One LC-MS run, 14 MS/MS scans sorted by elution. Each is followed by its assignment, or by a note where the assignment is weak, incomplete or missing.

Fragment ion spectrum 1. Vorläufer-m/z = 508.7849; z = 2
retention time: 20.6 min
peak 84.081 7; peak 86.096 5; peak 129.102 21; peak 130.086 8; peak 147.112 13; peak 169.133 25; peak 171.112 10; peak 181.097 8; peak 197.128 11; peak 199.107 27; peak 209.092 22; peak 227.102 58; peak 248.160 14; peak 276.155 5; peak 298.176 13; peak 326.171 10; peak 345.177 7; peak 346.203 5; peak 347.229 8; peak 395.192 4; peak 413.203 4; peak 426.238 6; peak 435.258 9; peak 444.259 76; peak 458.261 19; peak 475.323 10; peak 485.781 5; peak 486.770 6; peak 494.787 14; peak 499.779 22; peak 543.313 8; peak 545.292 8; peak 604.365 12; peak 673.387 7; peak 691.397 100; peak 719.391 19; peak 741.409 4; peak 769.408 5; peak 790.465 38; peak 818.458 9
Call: not identified

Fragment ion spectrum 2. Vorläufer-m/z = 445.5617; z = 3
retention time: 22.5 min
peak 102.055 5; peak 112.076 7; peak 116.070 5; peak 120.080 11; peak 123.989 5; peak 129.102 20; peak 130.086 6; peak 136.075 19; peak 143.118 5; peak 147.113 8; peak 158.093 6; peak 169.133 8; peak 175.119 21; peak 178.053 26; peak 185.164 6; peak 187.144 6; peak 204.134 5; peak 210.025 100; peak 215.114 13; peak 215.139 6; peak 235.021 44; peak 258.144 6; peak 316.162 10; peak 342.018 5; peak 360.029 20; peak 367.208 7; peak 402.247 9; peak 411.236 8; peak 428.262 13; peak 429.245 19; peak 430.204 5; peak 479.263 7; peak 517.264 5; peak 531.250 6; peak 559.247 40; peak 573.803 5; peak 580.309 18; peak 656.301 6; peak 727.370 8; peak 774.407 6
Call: D[Carbamidomethyl]RTEPVTGFQK (0.45); or [Carbamidomethyl]-DRTEPVTGFQK (0.20); or other (0.35)
Explained peaks under the best match: {"102.055": "imm E", "120.080": "imm F", "129.102": "y1-18", "130.086": "y1-17", "147.113": "y1", "258.144": "y2-17", "430.204": "b3", "479.263": "y4", "531.250": "a4", "559.247": "b4", "580.309": "y5", "656.301": "b5"}

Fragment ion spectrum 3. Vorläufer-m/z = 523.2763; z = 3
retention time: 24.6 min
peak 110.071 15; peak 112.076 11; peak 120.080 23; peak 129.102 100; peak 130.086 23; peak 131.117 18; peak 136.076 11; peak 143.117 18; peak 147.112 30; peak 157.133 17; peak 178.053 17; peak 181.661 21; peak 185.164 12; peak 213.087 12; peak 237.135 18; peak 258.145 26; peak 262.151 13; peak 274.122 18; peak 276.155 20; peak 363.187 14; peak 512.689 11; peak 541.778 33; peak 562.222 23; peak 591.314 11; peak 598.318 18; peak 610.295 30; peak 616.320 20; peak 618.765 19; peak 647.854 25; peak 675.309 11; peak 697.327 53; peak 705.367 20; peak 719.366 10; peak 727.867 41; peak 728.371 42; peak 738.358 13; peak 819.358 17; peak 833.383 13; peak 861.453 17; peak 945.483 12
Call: LC[Carbamidomethyl]VLHEKT[Formyl]PVSEK (0.60); or LC[Carbamidomethyl]VLHEK[Formyl]TPVSEK (0.20); or other (0.20)
Explained peaks under the best match: {"110.071": "imm H", "129.102": "y1-18", "130.086": "y1-17", "147.112": "y1", "258.145": "y2-18", "274.122": "b2", "276.155": "y2", "363.187": "y3", "541.778": "y9(2+)", "598.318": "y10(2+)", "647.854": "y11(2+)", "727.867": "y12(2+)", "728.371": "y12(2+) M+1", "945.483": "y8"}

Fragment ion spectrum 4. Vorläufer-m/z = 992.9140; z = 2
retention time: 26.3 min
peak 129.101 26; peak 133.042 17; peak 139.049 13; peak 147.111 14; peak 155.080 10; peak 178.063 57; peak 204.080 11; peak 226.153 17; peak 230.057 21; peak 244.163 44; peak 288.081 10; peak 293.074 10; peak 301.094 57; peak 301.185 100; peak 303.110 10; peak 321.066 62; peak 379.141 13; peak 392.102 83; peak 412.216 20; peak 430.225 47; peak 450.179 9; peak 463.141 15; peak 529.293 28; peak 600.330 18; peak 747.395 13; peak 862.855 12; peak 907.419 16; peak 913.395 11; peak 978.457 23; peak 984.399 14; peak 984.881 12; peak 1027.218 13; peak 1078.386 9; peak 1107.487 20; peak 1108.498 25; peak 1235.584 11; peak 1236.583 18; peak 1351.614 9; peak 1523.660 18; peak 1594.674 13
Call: C[Carbamidomethyl]C[Carbamidomethyl]AADD[Carbamidomethyl]KEAC[Carbamidomethyl]FAVEGPK (0.40); or C[Carbamidomethyl]C[Carbamidomethyl]AAD[Carbamidomethyl]DKEAC[Carbamidomethyl]FAVEGPK (0.30); or other (0.30)
Explained peaks under the best match: {"129.101": "y1-18", "133.042": "a1", "147.111": "y1", "155.080": "int(GP)", "226.153": "y2-18", "244.163": "y2", "288.081": "int(DD[Carbamidomethyl])", "293.074": "a2", "301.185": "y3", "303.110": "int(C[Carbamidomethyl]AA)", "321.066": "b2", "379.141": "int(AC[Carbamidomethyl]F)", "392.102": "b3", "412.216": "y4-18", "430.225": "y4", "450.179": "int(AC[Carbamidomethyl]FA)", "463.141": "b4", "529.293": "y5", "600.330": "y6", "747.395": "y7", "907.419": "y8", "978.457": "y9", "984.399": "parent-17(2+)", "1078.386": "b9"}

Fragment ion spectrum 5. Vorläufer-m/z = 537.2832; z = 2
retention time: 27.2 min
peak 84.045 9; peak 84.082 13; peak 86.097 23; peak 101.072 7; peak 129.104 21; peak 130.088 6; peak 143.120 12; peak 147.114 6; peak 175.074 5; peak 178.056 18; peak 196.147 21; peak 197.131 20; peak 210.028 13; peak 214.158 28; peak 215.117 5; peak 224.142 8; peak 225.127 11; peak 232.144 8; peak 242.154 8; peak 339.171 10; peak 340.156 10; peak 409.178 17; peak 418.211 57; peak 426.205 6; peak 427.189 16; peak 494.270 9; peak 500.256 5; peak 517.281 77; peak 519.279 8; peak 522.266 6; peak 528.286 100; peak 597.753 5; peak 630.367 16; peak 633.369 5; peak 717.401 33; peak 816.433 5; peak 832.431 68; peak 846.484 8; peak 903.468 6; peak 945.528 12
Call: unidentified

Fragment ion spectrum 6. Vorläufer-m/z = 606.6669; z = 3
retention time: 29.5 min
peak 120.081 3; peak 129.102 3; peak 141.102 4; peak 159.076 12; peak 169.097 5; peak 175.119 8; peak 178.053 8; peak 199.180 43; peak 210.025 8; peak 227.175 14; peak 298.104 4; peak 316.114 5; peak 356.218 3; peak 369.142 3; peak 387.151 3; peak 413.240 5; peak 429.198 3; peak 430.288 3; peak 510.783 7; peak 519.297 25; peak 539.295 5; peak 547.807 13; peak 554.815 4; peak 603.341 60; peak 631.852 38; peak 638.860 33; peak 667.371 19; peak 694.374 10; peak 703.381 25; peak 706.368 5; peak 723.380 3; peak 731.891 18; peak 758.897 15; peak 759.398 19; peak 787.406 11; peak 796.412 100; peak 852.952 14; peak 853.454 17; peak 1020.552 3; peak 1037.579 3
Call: IIE[Carbamidomethyl]EAPAPGINPEVRR (0.45); or IIEE[Carbamidomethyl]APAPGINPEVRR (0.30); or other (0.25)
Explained peaks under the best match: {"141.102": "int(AP-28)", "169.097": "int(AP)", "175.119": "y1", "199.180": "a2", "227.175": "b2", "298.104": "int(E[Carbamidomethyl]E-18)", "316.114": "int(E[Carbamidomethyl]E)", "369.142": "int(E[Carbamidomethyl]EA-18)", "387.151": "int(E[Carbamidomethyl]EA)", "413.240": "b3", "429.198": "int(IE[Carbamidomethyl]E)", "430.288": "y3", "510.783": "y9-17(2+)", "519.297": "y9(2+)", "554.815": "y10(2+)", "603.341": "y11(2+)", "638.860": "y12(2+)", "694.374": "y13-18(2+)", "703.381": "y13(2+)", "787.406": "y14-18(2+)", "796.412": "y14(2+)", "852.952": "y15(2+)", "853.454": "y15(2+) M+1", "1020.552": "y9-17", "1037.579": "y9"}

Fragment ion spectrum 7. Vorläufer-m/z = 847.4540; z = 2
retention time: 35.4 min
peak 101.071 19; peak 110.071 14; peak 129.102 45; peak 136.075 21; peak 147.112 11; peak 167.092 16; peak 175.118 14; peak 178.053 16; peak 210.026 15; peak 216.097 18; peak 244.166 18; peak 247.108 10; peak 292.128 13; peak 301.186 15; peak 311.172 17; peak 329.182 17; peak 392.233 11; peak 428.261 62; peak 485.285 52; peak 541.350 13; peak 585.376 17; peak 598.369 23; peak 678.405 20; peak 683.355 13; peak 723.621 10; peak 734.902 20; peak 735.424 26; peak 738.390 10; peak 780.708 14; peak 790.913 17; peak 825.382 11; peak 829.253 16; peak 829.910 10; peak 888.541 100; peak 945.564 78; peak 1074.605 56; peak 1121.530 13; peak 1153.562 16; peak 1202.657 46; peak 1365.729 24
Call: LSQYQEPIH[Carbamidomethyl]LPGVR (0.40); or LSQYQE[Carbamidomethyl]PIHLPGVR (0.30); or other (0.30)
Explained peaks under the best match: {"101.071": "imm Q", "110.071": "imm H", "136.075": "imm Y", "175.118": "y1", "216.097": "int(SQ)", "292.128": "int(QY)", "301.186": "a3", "311.172": "b3-18", "329.182": "b3", "428.261": "y4", "541.350": "y5", "735.424": "y6", "738.390": "y12-18(2+)", "790.913": "y13(2+)", "945.564": "y8", "1074.605": "y9", "1153.562": "b9", "1202.657": "y10", "1365.729": "y11"}

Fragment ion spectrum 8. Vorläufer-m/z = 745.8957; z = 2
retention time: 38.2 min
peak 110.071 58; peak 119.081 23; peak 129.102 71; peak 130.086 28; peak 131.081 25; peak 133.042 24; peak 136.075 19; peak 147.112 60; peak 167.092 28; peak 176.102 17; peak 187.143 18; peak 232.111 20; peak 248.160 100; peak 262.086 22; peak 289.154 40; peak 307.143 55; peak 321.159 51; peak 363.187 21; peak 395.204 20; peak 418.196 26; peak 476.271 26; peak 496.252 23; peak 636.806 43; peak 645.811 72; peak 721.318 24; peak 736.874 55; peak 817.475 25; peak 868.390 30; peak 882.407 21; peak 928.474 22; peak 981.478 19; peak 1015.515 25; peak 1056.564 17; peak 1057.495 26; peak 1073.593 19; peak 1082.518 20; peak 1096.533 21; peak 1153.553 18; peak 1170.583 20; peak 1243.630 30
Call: [Formyl]-FLEQQNKVLDTK (0.80); or other (0.20)
Explained peaks: {"129.102": "y1-18", "130.086": "y1-17", "147.112": "y1", "248.160": "y2", "289.154": "b2", "363.187": "y3", "418.196": "b3", "476.271": "y4", "817.475": "y7", "1015.515": "b8", "1056.564": "y9-17", "1073.593": "y9", "1243.630": "b10"}

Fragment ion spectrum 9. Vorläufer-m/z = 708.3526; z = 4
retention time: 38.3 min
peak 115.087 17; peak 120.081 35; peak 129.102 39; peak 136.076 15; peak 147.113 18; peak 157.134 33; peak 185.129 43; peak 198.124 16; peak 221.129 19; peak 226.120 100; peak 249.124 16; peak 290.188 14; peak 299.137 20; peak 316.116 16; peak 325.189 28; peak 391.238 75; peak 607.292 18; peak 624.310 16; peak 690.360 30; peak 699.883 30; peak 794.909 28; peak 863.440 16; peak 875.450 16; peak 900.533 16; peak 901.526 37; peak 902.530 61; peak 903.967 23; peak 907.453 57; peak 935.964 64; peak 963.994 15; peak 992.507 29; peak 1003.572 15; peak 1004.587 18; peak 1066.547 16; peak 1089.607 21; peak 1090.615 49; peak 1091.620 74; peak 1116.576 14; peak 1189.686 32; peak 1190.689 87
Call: LAAEDVTFIGPDTH[Carbamidomethyl]AIQAM[Oxidation]GDKIESK (0.10); or LAAEDVTFIGPDTHAIQAM[Oxidation]GD[Carbamidomethyl]KIESK (0.05); or LAAEDVTFIGPDTHAIQAM[Oxidation]GDKIE[Carbamidomethyl]SK (0.05); or LAAEDVTFIGPD[Carbamidomethyl]THAIQAM[Oxidation]GDKIESK (0.05); or other (0.75)
Explained peaks under the best match: {"120.081": "imm F", "129.102": "y1-18", "147.113": "y1", "157.134": "a2", "185.129": "b2", "316.116": "int(AED)", "624.310": "y17(3+)", "875.450": "y16-64(2+)", "903.967": "y17-64(2+)", "907.453": "y16(2+)", "935.964": "y17(2+)", "992.507": "y18(2+)", "1116.576": "y20(2+)"}

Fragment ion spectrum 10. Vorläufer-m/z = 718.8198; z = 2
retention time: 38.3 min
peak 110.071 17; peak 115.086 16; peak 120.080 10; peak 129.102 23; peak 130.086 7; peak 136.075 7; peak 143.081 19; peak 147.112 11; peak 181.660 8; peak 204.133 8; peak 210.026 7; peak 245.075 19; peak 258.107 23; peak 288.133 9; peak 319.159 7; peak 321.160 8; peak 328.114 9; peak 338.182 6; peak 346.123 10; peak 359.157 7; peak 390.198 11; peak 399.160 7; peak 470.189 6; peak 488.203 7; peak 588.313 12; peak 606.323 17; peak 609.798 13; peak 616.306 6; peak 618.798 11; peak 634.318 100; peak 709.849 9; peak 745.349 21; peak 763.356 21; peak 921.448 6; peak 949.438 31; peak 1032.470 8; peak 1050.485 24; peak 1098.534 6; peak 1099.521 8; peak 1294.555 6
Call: AADETWEPFAS[Formyl]GK (0.90)
Precursor mass error: -0.4 ppm; Taxon: Bos taurus; Order taken from the database: P8-F9
Explained peaks: {"115.086": "a2", "120.080": "imm F", "129.102": "y1-18", "130.086": "y1-17", "143.081": "b2", "147.112": "y1", "204.133": "y2", "245.075": "int(DE)", "258.107": "b3", "288.133": "int(TW)", "319.159": "y3", "328.114": "int(DET-18)", "346.123": "int(DET)", "390.198": "y4", "470.189": "b5-18", "488.203": "b5", "616.306": "y6-18", "634.318": "y6", "745.349": "y7-18", "763.356": "y7", "949.438": "y8", "1032.470": "y9-18", "1050.485": "y9", "1294.555": "y11"}

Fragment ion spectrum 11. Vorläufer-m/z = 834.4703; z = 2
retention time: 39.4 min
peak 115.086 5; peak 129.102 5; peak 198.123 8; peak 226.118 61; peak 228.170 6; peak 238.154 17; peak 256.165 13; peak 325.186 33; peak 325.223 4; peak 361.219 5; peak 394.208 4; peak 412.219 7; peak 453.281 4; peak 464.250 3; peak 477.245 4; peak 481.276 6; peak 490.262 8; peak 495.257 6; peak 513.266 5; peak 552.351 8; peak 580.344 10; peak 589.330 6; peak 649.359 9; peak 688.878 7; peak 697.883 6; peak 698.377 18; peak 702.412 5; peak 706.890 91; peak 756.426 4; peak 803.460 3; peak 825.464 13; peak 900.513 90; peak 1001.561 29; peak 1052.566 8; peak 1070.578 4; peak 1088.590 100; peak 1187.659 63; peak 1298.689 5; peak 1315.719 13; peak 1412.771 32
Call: K[Formyl]VPQVSTPTLVEVSR (0.70); or [Formyl]-KVPQVSTPTLVEVSR (0.20)
Explained peaks under the best match: {"129.102": "a1", "198.123": "int(PQ-28)", "226.118": "int(PQ)", "228.170": "a2", "238.154": "b2-18", "256.165": "b2", "325.186": "int(VPQ)", "325.223": "a3", "361.219": "y3", "412.219": "int(PQVS)", "453.281": "a4", "464.250": "b4-17", "481.276": "b4", "490.262": "y4", "513.266": "int(PQVST)", "552.351": "a5", "580.344": "b5", "589.330": "y5", "649.359": "b6-18", "697.883": "y13-18(2+)", "698.377": "y13-17(2+)", "702.412": "y6", "706.890": "y13(2+)", "756.426": "y14(2+)", "803.460": "y7", "825.464": "parent-18(2+)", "900.513": "y8", "1001.561": "y9", "1070.578": "y10-18", "1088.590": "y10", "1187.659": "y11", "1298.689": "y12-17", "1315.719": "y12", "1412.771": "y13"}

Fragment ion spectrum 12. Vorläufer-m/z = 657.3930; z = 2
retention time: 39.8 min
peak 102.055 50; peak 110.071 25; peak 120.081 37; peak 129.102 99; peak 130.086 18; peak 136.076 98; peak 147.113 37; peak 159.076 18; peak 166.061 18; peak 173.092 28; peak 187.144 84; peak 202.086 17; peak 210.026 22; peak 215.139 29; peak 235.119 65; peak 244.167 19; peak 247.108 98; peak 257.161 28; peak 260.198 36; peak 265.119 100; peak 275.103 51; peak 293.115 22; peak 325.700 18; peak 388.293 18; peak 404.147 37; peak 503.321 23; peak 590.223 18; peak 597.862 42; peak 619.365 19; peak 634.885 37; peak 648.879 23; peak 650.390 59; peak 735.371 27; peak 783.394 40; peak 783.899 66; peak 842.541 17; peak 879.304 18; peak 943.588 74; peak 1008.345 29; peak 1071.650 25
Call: [Carbamidomethyl]-VDRTVDVVLLK (0.20); or VDRTVD[Carbamidomethyl]VVLLK (0.10); or VD[Carbamidomethyl]RTVDVVLLK (0.05); or other (0.65)
Explained peaks under the best match: {"129.102": "a1", "130.086": "y1-17", "147.113": "y1", "260.198": "y2", "648.879": "parent-17(2+)"}

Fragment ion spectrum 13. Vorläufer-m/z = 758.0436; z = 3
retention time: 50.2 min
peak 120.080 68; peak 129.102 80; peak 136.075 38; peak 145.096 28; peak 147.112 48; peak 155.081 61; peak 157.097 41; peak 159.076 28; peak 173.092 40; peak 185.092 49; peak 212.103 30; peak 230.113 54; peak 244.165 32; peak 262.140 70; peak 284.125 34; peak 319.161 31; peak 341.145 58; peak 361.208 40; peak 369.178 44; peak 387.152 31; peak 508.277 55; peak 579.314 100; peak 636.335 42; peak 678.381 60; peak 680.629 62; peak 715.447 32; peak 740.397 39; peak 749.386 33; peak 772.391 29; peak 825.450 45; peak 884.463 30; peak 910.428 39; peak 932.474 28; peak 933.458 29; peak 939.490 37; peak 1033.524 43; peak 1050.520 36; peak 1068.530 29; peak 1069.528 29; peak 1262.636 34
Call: ATE[Carbamidomethyl]EQLKTVM[Oxidation]ENFVAFVDK (0.25); or [Carbamidomethyl]-ATEEQLKTVM[Oxidation]ENFVAFVDK (0.20); or ATEE[Carbamidomethyl]QLKTVM[Oxidation]ENFVAFVDK (0.20); or other (0.35)
Explained peaks under the best match: {"120.080": "imm F", "129.102": "y1-18", "145.096": "a2", "147.112": "y1", "155.081": "b2-18", "173.092": "b2", "262.140": "y2", "341.145": "b3-18", "361.208": "y3", "508.277": "y4", "579.314": "y5", "678.381": "y6", "740.397": "y13-64(2+)", "772.391": "y13(2+)", "825.450": "y7", "939.490": "y8", "1050.520": "y17(2+)", "1068.530": "y9", "1069.528": "y9 M+1"}

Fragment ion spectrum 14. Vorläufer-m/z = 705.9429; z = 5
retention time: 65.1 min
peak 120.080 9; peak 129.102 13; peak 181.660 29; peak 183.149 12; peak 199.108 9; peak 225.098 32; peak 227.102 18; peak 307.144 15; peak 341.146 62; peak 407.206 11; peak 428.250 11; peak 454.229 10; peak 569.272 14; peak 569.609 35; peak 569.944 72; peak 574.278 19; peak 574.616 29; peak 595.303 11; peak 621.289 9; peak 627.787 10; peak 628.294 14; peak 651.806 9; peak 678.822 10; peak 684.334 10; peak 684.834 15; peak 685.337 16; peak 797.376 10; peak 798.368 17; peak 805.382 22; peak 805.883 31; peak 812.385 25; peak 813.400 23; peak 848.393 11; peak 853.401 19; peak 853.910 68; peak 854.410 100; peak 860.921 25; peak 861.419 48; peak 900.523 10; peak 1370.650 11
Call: SHC[Carbamidomethyl]IAEVEK[Methyl]DAIPENLPPLTADFAEDKDVC[Carbamidomethyl]K (0.15); or SHC[Carbamidomethyl]IAEVE[Methyl]KDAIPENLPPLTADFAEDKDVC[Carbamidomethyl]K (0.10); or SHC[Carbamidomethyl]IAE[Methyl]VEKDAIPENLPPLTADFAEDKDVC[Carbamidomethyl]K (0.10); or SHC[Carbamidomethyl]IAEVEKD[Methyl]AIPENLPPLTADFAEDKDVC[Carbamidomethyl]K (0.05); or other (0.60)
Explained peaks under the best match: {"120.080": "imm F", "129.102": "y1-18", "225.098": "b2", "307.144": "y2", "341.146": "int(PEN)", "454.229": "int(IPEN)", "569.272": "y15(3+)", "569.944": "b15(3+)", "627.787": "b11(2+)", "628.294": "b11(2+) M+1", "684.334": "b12(2+)", "684.834": "b12(2+) M+1", "685.337": "b12(2+) M+2", "797.376": "b7", "853.401": "y15(2+)", "854.410": "b15(2+)"}

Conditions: The sample was sourced from Mus musculus. Digested with trypsin. Spectra were recorded on Orbitrap Eclipse using HCD fragmentation.